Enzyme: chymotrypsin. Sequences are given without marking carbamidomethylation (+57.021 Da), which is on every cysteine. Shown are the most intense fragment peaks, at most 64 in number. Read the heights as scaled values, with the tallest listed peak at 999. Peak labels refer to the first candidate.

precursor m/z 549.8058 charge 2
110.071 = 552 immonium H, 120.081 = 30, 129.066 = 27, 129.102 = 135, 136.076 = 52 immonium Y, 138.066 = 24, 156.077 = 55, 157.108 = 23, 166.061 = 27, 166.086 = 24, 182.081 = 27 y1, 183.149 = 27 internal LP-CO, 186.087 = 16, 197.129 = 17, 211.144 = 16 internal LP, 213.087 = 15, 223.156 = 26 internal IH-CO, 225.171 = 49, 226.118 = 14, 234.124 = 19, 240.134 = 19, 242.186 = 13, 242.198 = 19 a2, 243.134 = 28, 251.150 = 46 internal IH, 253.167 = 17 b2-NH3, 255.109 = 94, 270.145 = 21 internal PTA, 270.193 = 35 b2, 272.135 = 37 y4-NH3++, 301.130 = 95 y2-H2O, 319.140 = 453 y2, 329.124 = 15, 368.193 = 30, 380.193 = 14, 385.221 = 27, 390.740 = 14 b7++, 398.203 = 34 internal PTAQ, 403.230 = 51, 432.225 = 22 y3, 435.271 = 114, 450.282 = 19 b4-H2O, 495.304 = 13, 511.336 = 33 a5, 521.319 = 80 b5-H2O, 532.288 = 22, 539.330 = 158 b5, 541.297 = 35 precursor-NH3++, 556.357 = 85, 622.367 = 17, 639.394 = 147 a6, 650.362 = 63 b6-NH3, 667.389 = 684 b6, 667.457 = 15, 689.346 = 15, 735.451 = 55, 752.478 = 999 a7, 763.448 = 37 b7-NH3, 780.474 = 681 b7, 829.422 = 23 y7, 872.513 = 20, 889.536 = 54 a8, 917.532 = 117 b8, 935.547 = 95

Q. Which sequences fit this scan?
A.
1. RLPTAQIHY, 0.99

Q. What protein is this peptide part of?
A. Vitellogenin-6 (vit-6, P18948), residues 1308 to 1316.